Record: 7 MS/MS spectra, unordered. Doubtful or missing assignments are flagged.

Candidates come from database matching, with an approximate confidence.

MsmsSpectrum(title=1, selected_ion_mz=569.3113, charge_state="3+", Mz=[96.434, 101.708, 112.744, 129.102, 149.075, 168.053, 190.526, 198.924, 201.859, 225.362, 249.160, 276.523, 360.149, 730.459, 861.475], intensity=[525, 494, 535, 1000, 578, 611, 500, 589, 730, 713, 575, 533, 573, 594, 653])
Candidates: {"KGEFKDGDVTLVLER": "60%"}
Peak assignments:
y6 730.459

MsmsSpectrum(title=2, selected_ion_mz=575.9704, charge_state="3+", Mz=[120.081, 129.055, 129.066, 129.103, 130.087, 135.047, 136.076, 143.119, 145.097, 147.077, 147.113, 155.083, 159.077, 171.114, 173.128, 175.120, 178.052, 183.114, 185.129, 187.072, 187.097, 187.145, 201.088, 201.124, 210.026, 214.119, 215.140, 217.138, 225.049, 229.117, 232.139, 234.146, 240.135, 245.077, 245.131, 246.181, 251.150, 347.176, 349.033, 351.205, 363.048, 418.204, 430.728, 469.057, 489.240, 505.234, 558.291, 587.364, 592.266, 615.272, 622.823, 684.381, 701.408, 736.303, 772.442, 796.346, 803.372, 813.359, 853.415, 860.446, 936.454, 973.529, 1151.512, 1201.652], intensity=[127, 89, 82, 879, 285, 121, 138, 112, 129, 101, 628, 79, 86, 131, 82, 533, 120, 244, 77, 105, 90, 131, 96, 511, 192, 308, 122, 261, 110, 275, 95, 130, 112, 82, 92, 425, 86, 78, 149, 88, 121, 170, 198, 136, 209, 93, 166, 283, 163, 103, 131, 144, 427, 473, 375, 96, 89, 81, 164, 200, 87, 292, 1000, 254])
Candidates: {"VNIHSSSGATANGNIKR": "90%"}
Peak assignments:
y1 175.120
y5 587.364
y6 701.408
y6 2+ 351.205
y7 772.442
b2 214.119
b9 853.415
y6-NH3 684.381
y13-H2O 2+ 622.823
b9-H2O 2+ 418.204
b10-H2O 936.454

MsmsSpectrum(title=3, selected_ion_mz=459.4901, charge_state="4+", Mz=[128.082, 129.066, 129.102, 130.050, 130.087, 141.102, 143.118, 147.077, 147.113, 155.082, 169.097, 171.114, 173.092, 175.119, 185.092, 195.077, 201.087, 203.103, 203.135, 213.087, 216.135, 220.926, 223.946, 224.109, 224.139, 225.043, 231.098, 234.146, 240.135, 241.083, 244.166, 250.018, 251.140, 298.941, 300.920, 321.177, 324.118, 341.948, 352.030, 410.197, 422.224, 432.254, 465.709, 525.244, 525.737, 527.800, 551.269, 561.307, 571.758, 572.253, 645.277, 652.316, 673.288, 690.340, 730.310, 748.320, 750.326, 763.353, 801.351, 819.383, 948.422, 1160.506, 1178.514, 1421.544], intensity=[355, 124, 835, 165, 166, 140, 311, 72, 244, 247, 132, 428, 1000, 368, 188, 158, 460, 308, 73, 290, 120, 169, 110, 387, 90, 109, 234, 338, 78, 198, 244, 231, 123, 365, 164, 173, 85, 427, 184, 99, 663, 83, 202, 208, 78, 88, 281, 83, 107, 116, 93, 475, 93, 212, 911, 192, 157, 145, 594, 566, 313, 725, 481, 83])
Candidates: {"KKEEAKPAATETETSSK": "99%"}
Peak assignments:
y1 147.113
y2 234.146
y3 321.177
y4 422.224
y5 551.269
y6 652.316
b2 2+ 129.102
b10 2+ 527.800
y1-NH3 130.087
y2-H2O 216.135
y4-NH3 2+ 203.103
y7-H2O 763.353
PAA internal 240.135

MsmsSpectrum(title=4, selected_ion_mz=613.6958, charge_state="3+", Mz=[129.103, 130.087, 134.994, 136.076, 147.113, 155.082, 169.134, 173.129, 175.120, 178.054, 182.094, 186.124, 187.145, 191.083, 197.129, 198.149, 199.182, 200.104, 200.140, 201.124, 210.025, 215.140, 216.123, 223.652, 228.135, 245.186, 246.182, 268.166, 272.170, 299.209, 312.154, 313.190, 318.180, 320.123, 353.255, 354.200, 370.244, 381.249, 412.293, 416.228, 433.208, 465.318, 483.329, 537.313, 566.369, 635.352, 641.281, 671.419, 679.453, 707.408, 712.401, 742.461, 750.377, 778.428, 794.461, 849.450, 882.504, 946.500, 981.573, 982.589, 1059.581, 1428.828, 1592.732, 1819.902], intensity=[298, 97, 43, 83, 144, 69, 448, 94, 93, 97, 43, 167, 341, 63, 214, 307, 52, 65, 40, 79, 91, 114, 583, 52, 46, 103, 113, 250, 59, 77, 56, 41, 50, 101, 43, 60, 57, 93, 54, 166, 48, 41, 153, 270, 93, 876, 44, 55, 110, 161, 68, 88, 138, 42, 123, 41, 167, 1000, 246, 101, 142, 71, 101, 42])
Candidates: {"TLPVALGKIPVDPYVTR": "99%"}
Peak assignments:
y1 175.120
y5 635.352
y5 2+ 318.180
y6 750.377
y7 849.450
y8 946.500
y9 1059.581
y13 1428.828
b2 215.140
y7-H2O 2+ 416.228
b2-H2O 197.129
a2 187.145
PVA internal 268.166
LGK internal 299.209
PVD internal 312.154
ALGK internal 370.244
LPVA internal 381.249
LGKI internal 412.293
PVALGK internal 566.369
immonium Y 136.076

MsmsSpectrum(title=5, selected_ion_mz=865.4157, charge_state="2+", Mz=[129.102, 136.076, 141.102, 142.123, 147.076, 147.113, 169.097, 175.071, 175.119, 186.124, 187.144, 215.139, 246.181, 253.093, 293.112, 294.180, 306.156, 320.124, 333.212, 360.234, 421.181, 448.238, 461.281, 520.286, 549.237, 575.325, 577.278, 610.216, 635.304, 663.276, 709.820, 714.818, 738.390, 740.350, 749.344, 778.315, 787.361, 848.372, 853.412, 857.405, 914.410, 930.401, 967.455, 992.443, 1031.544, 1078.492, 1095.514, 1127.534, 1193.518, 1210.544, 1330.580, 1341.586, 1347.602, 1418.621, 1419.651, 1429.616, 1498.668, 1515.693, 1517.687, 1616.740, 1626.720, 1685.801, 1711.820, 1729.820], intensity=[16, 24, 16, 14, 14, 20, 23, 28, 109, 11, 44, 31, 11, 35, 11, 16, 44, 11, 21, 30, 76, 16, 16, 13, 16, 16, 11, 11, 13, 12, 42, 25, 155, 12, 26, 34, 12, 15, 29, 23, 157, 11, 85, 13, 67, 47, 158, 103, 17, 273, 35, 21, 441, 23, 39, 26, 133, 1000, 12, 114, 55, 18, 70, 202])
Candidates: {"ITPAHDQNDYNTGKR": "99%"}
Peak assignments:
y1 175.119
y3 360.234
y4 461.281
y5 575.325
y6 738.390
y7 853.412
y8 967.455
y9 1095.514
y10 1210.544
y11 1347.602
y12 1418.621
y12 2+ 709.820
y13 1515.693
y14 1616.740
b2 215.139
b5 520.286
b6 635.304
b9 992.443
y9-NH3 1078.492
y10-NH3 1193.518
y11-NH3 1330.580
y13-NH3 1498.668
y13-H2O 2+ 749.344
b3-H2O 294.180
a2 187.144
prec 1729.820
PA-CO internal 141.102
PA internal 169.097
GK internal 186.124
HD internal 253.093
PAH internal 306.156
PAHD internal 421.181
PAHDQ internal 549.237
immonium Y 136.076

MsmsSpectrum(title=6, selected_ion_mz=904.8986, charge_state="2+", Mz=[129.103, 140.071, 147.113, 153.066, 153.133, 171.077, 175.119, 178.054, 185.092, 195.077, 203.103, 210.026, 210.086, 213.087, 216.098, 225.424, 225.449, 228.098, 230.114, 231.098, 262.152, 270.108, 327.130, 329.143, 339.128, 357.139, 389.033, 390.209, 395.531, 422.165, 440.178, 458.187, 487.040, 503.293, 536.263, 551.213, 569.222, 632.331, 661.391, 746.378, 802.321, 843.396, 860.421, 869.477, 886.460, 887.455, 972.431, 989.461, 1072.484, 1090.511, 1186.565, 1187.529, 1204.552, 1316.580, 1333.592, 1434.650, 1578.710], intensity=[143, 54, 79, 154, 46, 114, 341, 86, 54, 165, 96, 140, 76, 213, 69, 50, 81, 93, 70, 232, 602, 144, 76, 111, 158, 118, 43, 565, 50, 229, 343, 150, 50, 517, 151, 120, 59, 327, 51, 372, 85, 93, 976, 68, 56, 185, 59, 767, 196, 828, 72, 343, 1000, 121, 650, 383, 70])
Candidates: {"ETGSTENTENNELQSR": "99%"}
Peak assignments:
y1 175.119
y2 262.152
y3 390.209
y4 503.293
y5 632.331
y6 746.378
y7 860.421
y8 989.461
y9 1090.511
y10 1204.552
y11 1333.592
y12 1434.650
y14 1578.710
b2 231.098
y7-NH3 843.396
y8-NH3 972.431
y10-NH3 1187.529
y11-NH3 1316.580
b2-H2O 213.087
b3-H2O 270.108
b4-H2O 357.139
b5-H2O 458.187
b8-H2O 802.321
a2 203.103
NT internal 216.098

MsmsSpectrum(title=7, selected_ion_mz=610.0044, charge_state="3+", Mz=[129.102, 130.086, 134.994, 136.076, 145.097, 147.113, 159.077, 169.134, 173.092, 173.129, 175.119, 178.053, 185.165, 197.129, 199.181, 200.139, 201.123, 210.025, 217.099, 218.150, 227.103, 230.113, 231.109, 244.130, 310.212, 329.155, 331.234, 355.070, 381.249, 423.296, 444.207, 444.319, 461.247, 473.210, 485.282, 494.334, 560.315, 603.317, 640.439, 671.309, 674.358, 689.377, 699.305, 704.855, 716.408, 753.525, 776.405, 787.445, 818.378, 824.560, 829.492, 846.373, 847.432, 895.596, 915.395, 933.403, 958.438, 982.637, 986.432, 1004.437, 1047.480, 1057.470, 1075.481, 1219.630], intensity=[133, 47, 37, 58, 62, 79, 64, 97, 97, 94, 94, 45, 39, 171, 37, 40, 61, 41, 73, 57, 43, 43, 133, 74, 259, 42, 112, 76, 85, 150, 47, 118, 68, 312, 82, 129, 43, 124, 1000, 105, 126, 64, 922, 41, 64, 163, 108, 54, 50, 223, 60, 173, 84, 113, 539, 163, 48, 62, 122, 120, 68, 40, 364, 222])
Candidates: {"RGDSGPEFSAAIPVILAK": "99%"}
Peak assignments:
y1 147.113
y2 218.150
y3 331.234
y4 444.319
y6 640.439
y7 753.525
y8 824.560
y9 895.596
y10 982.637
b3 329.155
b5 473.210
b7 699.305
b8 846.373
b9 933.403
b10 1004.437
b11 1075.481
y1-H2O 129.102
y1-NH3 130.086
y2-H2O 200.139
y2-NH3 201.123
b9-H2O 915.395
b10-H2O 986.432
b11-H2O 1057.470
a7 671.309
a8 818.378
a11 1047.480
SA internal 159.077
PV-CO internal 169.134
PV internal 197.129
PE internal 227.103
SAA internal 230.113
IPV internal 310.212
AIPV internal 381.249
IPVI internal 423.296
PVILA internal 494.334

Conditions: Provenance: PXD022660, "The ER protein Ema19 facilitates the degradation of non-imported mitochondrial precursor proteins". Organisms in this study: Chlamydomonas reinhardtii and Saccharomyces cerevisiae. Yeast grown in full glucose medium, glass-bead lysis, GFP-Trap pull-down, on-bead trypsin digest, C18 stage tips; 30 cm C18 column, 90 min gradient, Q Exactive HF, data-dependent top15 HCD. Cleavage enzyme: trypsin. What were the spectra measured on? Q Exactive HF. These are deconvoluted peaks, so an ion of higher charge, the precursor included, can appear at its 1+ m/z.